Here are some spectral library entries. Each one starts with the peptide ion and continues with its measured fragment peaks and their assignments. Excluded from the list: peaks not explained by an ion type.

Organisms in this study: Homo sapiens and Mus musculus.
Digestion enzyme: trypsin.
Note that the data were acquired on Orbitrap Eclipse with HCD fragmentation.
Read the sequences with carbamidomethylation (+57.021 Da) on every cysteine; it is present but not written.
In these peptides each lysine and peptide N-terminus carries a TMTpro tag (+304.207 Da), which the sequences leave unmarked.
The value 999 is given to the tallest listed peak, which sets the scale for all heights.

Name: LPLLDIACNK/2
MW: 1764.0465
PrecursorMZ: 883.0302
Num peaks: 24
183.149 188 internal PL-CO
201.123 48 internal LD-CO
211.144 206 internal PL
229.118 33 internal LD
305.215 809 intact tag
324.228 68 internal PLL
342.203 58 internal LLD
390.304 790 a1
418.299 999 b1
439.255 352 internal PLLD
451.320 293 y1
515.352 64 b2
552.339 42 internal PLLDI
565.362 142 y2
600.440 62 a3
628.435 121 b3
725.392 195 y3
741.518 28 b4
796.429 196 y4
856.544 182 b5
909.513 117 y5
1024.543 49 y6
1137.621 49 y7
1347.757 68 y9
Certainty: high

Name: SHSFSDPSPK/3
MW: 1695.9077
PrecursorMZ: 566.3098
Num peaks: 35
120.081 157 immonium F
157.097 173 internal PS-CO
167.082 43 internal PS-H2O
185.092 102 internal PS
207.113 134 internal SF-CO
213.087 39 internal DP
225.098 38 internal HS
235.108 51 internal SF
256.151 45 b2-H2O++
265.156 404 b2++
274.690 280 y2++
299.667 335 b3-H2O++
305.215 184 intact tag
308.673 443 b3++
373.201 79 b4-H2O++
382.207 49 b4++
392.247 314 b1
416.718 85 b5-H2O++
425.722 51 b5++
451.320 543 y1
474.231 163 b6-H2O++
483.236 220 b6++
501.311 87 a2
511.295 42 b2-H2O
529.306 245 b2
548.373 999 y2
588.343 57 a3
598.327 80 b3-H2O
616.337 147 b3
635.405 178 y3
732.458 219 y4
735.411 35 a4
763.405 47 b4
947.452 36 b6-H2O
965.464 128 b6
Certainty: high